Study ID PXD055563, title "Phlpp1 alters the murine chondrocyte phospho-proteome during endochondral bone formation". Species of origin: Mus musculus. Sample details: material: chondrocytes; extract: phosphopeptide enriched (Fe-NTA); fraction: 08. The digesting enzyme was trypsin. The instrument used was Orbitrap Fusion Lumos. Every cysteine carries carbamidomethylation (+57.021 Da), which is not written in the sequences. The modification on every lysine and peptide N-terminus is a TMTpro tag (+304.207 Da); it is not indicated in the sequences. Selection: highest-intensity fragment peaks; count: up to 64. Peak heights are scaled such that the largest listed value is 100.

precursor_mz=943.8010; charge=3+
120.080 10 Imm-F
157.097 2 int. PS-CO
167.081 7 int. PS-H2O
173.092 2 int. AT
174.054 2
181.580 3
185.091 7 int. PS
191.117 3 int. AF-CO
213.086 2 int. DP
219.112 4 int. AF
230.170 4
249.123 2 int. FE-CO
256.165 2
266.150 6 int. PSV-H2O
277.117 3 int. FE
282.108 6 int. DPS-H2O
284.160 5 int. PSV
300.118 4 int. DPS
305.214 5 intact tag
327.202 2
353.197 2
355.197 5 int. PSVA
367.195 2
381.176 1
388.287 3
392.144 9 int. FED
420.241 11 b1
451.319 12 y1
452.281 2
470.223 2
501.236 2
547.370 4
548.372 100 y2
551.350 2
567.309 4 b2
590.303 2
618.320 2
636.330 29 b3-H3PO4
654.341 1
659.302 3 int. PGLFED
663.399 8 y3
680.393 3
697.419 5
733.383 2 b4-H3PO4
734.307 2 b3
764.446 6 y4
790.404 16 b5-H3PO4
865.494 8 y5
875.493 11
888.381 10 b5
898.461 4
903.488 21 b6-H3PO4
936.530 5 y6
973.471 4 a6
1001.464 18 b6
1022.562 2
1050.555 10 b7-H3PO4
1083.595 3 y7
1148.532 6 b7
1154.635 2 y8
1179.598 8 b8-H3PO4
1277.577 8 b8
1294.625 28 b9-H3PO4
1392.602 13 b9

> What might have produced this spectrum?
1. DFS(+79.97)PGLFEDPSVAFATTDPK	99%

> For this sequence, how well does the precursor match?
Error +0.2 ppm vs. calculated m/z 943.8008.

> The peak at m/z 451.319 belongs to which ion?
Assignment for m/z 451.319: y1, i.e. the last residue (K), charge 1+.

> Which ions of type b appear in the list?
b1, b2, b3, b5, b6, b7, b8 and b9.

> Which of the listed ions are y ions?
y1, y2, y3, y4, y5, y6, y7 and y8.